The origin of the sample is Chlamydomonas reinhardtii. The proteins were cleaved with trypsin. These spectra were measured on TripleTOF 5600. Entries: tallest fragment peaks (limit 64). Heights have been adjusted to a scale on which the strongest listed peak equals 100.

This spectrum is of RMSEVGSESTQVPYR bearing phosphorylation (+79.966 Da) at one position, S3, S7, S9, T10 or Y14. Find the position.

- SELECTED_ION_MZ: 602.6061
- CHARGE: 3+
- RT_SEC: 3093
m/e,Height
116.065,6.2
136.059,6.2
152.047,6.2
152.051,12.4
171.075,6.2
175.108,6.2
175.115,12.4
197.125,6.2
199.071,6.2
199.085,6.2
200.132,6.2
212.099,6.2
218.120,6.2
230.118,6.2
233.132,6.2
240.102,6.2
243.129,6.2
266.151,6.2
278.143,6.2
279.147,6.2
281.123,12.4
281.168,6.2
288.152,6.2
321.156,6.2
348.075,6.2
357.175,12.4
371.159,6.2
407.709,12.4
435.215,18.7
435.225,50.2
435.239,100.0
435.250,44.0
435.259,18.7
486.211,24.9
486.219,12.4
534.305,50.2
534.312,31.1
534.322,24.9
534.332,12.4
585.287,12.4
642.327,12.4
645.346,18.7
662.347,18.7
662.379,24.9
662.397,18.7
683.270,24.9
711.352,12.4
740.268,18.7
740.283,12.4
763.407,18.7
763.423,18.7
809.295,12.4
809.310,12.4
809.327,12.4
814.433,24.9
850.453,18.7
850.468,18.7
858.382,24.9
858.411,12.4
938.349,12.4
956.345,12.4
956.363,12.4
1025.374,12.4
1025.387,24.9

The modification is assigned to S3: RMS[Phospho]EVGSESTQVPYR. S3 fits b5 at 683.270 and b6 at 740.283; the alternative, S7, fails to. Take b5 at 683.270, b6 at 740.283 and y7 at 850.453: this evidence fits S3 and not S9. b5 at 683.270, y6 at 763.407 and y7 at 850.453 will fit S3 but will not fit T10.

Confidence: 99%
Fragment ions:
- y3 2+, 218.120
- b2, 288.152
- y2-NH3, 321.156
- b3-H3PO4, 357.175
- y3, 435.239
- b4-H3PO4, 486.211
- y4, 534.305
- b5-H3PO4, 585.287
- y5-NH3, 645.346
- y5, 662.379
- b5, 683.270
- b6, 740.283
- y6, 763.407
- b7-H2O, 809.295
- y7, 850.453
- b8-H3PO4, 858.382
- b8-H2O, 938.349
- b8, 956.363
- b9-H2O, 1025.374